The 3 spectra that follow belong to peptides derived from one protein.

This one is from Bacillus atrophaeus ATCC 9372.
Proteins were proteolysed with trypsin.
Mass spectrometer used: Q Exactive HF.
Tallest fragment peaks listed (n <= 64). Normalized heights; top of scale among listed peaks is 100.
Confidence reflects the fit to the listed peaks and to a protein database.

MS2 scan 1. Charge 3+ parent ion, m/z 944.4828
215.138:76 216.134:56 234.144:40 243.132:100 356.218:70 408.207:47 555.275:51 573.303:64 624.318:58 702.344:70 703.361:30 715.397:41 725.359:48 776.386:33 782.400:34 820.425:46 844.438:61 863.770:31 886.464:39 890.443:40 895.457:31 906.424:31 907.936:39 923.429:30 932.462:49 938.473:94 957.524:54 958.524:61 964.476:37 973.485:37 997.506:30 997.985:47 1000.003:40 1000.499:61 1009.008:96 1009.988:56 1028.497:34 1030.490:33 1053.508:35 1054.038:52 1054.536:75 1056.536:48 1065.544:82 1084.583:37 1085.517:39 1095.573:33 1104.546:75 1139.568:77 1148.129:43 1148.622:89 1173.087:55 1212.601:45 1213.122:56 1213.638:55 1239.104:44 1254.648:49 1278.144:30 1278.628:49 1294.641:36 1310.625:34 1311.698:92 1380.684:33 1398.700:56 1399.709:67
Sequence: EIIMHTIGSAVGSHSGPGTLAIFFSSKS [0.99]
Assignments:
215.138 76 a_2
216.134 56 y_2-H2O
234.144 40 y_2
243.132 100 b_2
356.218 70 b_3
408.207 47 y_4
555.275 51 y_5
573.303 64 ?
624.318 58 b_5
702.344 70 y_6
703.361 30 ?
715.397 41 ?
725.359 48 b_6
776.386 33 ?
782.400 34 ?
820.425 46 b_7-H2O
844.438 61 ?
863.770 31 y_26+++
886.464 39 y_8
890.443 40 ?
895.457 31 b_8
906.424 31 ?
907.936 39 b_19-H2O++
923.429 30 ?
932.462 49 ?
938.473 94 prec-H2O+++
957.524 54 ?
958.524 61 ?
964.476 37 b_9-H2O
973.485 37 b_20++
997.506 30 y_21++
997.985 47 ?
1000.003 40 b_21-H2O++
1000.499 61 b_21-H2O++ isotope
1009.008 96 b_21++
1009.988 56 ?
1028.497 34 ?
1030.490 33 ?
1053.508 35 ?
1054.038 52 y_22++
1054.536 75 y_22++ isotope
1056.536 48 b_22-H2O++
1065.544 82 b_22++
1084.583 37 ?
1085.517 39 ?
1095.573 33 y_23-H2O++
1104.546 75 y_23++
1139.568 77 ?
1148.129 43 ?
1148.622 89 ?
1173.087 55 y_24++
1212.601 45 b_24++
1213.122 56 ?
1213.638 55 ?
1239.104 44 ?
1254.648 49 y_12
1278.144 30 ?
1278.628 49 b_13-H2O
1294.641 36 y_13-NH3
1310.625 34 ?
1311.698 92 y_13
1380.684 33 y_14-H2O
1398.700 56 y_14
1399.709 67 y_14 isotope

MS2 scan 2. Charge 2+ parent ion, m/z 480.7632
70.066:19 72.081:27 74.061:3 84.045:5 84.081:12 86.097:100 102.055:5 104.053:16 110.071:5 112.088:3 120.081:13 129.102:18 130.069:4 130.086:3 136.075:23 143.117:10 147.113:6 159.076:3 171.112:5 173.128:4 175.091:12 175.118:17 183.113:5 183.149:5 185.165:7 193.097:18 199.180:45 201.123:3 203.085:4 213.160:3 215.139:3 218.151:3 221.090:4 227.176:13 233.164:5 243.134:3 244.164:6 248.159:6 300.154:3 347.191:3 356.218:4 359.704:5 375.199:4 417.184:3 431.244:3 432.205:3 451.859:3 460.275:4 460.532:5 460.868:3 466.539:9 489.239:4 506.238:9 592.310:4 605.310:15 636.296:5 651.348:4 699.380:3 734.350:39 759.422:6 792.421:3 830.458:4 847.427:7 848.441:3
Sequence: IIEVMAER [0.99]
Assignments:
70.066 19 ?
72.081 27 imm V
74.061 3 ?
84.045 5 imm E-H2O
84.081 12 ?
86.097 100 imm L/I
102.055 5 imm E
104.053 16 imm M
110.071 5 ?
112.088 3 imm R-NH3
120.081 13 ?
129.102 18 ?
130.069 4 ?
130.086 3 ?
136.075 23 ?
143.117 10 ?
147.113 6 ?
159.076 3 ?
171.112 5 ?
173.128 4 ?
175.091 12 ?
175.118 17 y_1
183.113 5 ?
183.149 5 ?
185.165 7 ?
193.097 18 ?
199.180 45 a_2
201.123 3 ?
203.085 4 ?
213.160 3 ?
215.139 3 internal IE-CO
218.151 3 ?
221.090 4 ?
227.176 13 b_2
233.164 5 ?
243.134 3 internal IE
244.164 6 ?
248.159 6 ?
300.154 3 ?
347.191 3 ?
356.218 4 b_3
359.704 5 ?
375.199 4 y_3
417.184 3 ?
431.244 3 ?
432.205 3 ?
451.859 3 ?
460.275 4 ?
460.532 5 ?
460.868 3 ?
466.539 9 ?
489.239 4 ?
506.238 9 y_4
592.310 4 ?
605.310 15 y_5
636.296 5 ?
651.348 4 ?
699.380 3 ?
734.350 39 y_6
759.422 6 ?
792.421 3 ?
830.458 4 ?
847.427 7 y_7
848.441 3 ?
Likely co-fragmented peptide: MADAILEAK, 2+, precursor 481.25. Ions: y_1 147.11, b_2 203.09, y_2 218.15, y_3 347.19, y_4 460.28, y_7 759.42, y_8 830.46

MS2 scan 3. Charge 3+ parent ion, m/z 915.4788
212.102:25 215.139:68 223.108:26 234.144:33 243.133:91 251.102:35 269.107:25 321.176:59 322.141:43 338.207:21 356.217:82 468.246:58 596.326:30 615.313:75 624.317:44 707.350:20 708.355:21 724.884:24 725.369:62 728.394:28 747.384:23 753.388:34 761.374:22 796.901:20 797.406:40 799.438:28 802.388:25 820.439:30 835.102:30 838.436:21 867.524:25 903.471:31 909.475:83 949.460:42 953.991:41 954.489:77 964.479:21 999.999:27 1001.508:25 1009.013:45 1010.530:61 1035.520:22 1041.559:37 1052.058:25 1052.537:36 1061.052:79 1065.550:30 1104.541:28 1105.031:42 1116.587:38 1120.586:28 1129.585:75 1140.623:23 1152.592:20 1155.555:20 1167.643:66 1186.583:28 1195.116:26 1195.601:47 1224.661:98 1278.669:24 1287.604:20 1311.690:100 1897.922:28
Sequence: EIIMHTIGSAVGSHSGPGTLAIFFSSK [0.99]
Assignments:
212.102 25 internal GPG
215.139 68 a_2
223.108 26 ?
234.144 33 y_2
243.133 91 b_2
251.102 35 ?
269.107 25 internal MH
321.176 59 y_3
322.141 43 internal FSS
338.207 21 b_3-H2O
356.217 82 b_3
468.246 58 y_4
596.326 30 a_5
615.313 75 y_5
624.317 44 b_5
707.350 20 b_6-H2O
708.355 21 b_14-H2O++
724.884 24 y_14++
725.369 62 b_6
728.394 28 y_6
747.384 23 ?
753.388 34 ?
761.374 22 ?
796.901 20 y_16++
797.406 40 ?
799.438 28 y_7
802.388 25 ?
820.439 30 b_7-H2O
835.102 30 ?
838.436 21 b_7
867.524 25 ?
903.471 31 ?
909.475 83 prec-H2O+++
949.460 42 ?
953.991 41 y_20++
954.489 77 y_20++ isotope
964.479 21 b_9-H2O
999.999 27 b_21-H2O++
1001.508 25 y_21-H2O++
1009.013 45 b_21++
1010.530 61 y_21++
1035.520 22 b_10-H2O
1041.559 37 ?
1052.058 25 y_22-H2O++
1052.537 36 y_22-NH3++
1061.052 79 y_22++
1065.550 30 b_22++
1104.541 28 ?
1105.031 42 ?
1116.587 38 ?
1120.586 28 y_23-H2O++
1129.585 75 y_23++
1140.623 23 ?
1152.592 20 b_11
1155.555 20 ?
1167.643 66 y_11
1186.583 28 y_24-NH3++
1195.116 26 y_24++
1195.601 47 ?
1224.661 98 y_12
1278.669 24 b_13-H2O
1287.604 20 ?
1311.690 100 y_13
1897.922 28 ?

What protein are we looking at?
DegV family protein (BATR1942_03170, A0ABM5LUK0).

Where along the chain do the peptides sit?
IIEVMAER (215-222), EIIMHTIGSAVGSHSGPGTLAIFFSSK (257-283), EIIMHTIGSAVGSHSGPGTLAIFFSSKS (257-284).

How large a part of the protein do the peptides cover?
The covered part amounts to 36 of 284 residues (13%).